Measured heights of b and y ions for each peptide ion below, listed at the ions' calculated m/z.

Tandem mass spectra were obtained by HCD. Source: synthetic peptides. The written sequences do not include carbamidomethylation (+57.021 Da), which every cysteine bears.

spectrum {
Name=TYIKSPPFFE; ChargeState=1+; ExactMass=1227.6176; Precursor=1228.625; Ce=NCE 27
265.12 ... 6 (b2)
295.13 ... 1 (y2)
378.20 ... 3 (b3)
506.30 ... 3 (b4)
539.25 ... 5 (y4)
593.33 ... 11 (b5)
636.30 ... 100 (y5)
690.38 ... 4 (b6)
723.33 ... 14 (y6)
787.43 ... 1 (b7)
851.43 ... 7 (y7)
934.50 ... 2 (b8)
964.51 ... 3 (y8)
1081.57 ... 5 (b9)
}

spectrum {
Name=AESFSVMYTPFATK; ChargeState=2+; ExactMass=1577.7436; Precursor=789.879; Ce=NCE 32
147.11 ... 4 (y1)
201.09 ... 42 (b2)
248.16 ... 10 (y2)
288.12 ... 29 (b3)
319.20 ... 15 (y3)
466.27 ... 5 (y4)
522.22 ... 3 (b5)
563.32 ... 100 (y5)
621.29 ... 2 (b6)
664.37 ... 35 (y6)
827.43 ... 45 (y7)
958.47 ... 74 (y8)
1057.54 ... 30 (y9)
1144.57 ... 41 (y10)
1291.64 ... 7 (y11)
1378.67 ... 10 (y12)
}

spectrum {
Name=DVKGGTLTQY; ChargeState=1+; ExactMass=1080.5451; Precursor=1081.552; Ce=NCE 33
215.10 ... 11 (b2)
310.14 ... 28 (y2)
343.20 ... 29 (b3)
400.22 ... 35 (b4)
411.19 ... 32 (y3)
524.27 ... 13 (y4)
671.37 ... 64 (b7)
739.36 ... 12 (y7)
772.42 ... 29 (b8)
867.46 ... 100 (y8)
900.48 ... 43 (b9)
966.53 ... 22 (y9)
}

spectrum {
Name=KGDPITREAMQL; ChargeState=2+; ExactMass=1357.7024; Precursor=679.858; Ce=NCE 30
132.10 ... 9 (y1)
186.12 ... 6 (b2)
260.16 ... 9 (y2)
301.15 ... 90 (b3)
391.20 ... 4 (y3)
484.76 ... 4 (b9^2+)
511.29 ... 3 (b5)
550.28 ... 12 (b10^2+)
614.31 ... 48 (b11^2+)
747.38 ... 4 (y6)
848.43 ... 12 (y7)
961.51 ... 5 (y8)
968.52 ... 7 (b9)
1058.57 ... 100 (y9)
1099.56 ... 19 (b10)
1173.59 ... 7 (y10)
1230.61 ... 21 (y11)
}

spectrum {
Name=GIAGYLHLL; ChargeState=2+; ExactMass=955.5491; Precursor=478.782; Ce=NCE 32
132.10 ... 11 (y1)
171.11 ... 92 (b2)
242.15 ... 10 (b3)
245.19 ... 7 (y2)
382.24 ... 81 (y3)
495.33 ... 17 (y4)
658.39 ... 15 (y5)
715.41 ... 46 (y6)
786.45 ... 100 (y7)
}

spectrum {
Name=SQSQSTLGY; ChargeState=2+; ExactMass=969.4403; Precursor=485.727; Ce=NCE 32
182.08 ... 100 (y1)
216.10 ... 31 (b2)
239.10 ... 66 (y2)
303.13 ... 10 (b3)
352.19 ... 5 (y3)
431.19 ... 8 (b4)
619.27 ... 3 (b6)
}

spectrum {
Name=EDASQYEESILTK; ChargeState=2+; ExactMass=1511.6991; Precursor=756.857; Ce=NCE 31
147.11 ... 30 (y1)
245.08 ... 49 (b2)
248.16 ... 39 (y2)
316.11 ... 24 (b3)
361.24 ... 43 (y3)
403.15 ... 9 (b4)
474.33 ... 15 (y4)
531.20 ... 5 (b5)
561.36 ... 25 (y5)
690.40 ... 28 (y6)
692.34 ... 7 (y12^2+)
819.45 ... 60 (y7)
982.51 ... 100 (y8)
1110.57 ... 21 (y9)
1197.60 ... 28 (y10)
1268.64 ... 12 (y11)
}

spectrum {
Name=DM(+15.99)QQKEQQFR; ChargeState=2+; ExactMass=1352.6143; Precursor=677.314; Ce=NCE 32
175.12 ... 32 (y1)
263.07 ... 34 (b2)
322.19 ... 36 (y2)
391.13 ... 18 (b3)
450.25 ... 27 (y3)
519.19 ... 12 (b4)
546.28 ... 21 (y8^2+)
578.30 ... 47 (y4)
619.80 ... 56 (y9^2+)
707.35 ... 95 (y5)
835.44 ... 100 (y6)
963.50 ... 50 (y7)
1091.56 ... 32 (y8)
}

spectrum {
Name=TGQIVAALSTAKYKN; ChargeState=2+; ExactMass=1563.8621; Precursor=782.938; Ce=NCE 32
133.06 ... 2 (y1)
159.08 ... 8 (b2)
261.16 ... 11 (y2)
287.14 ... 100 (b3)
400.22 ... 39 (b4)
424.22 ... 7 (y3)
499.29 ... 14 (b5)
533.80 ... 1 (y10^2+)
552.31 ... 14 (y4)
570.32 ... 7 (b6)
583.33 ... 2 (y11^2+)
623.35 ... 10 (y5)
639.87 ... 2 (y12^2+)
641.36 ... 8 (b7)
703.90 ... 1 (y13^2+)
724.40 ... 8 (y6)
732.41 ... 1 (y14^2+)
754.45 ... 3 (b8)
811.43 ... 23 (y7)
841.48 ... 1 (b9)
924.51 ... 21 (y8)
995.55 ... 29 (y9)
1066.59 ... 55 (y10)
1165.66 ... 37 (y11)
1278.74 ... 11 (y12)
1304.72 ... 3 (b13)
}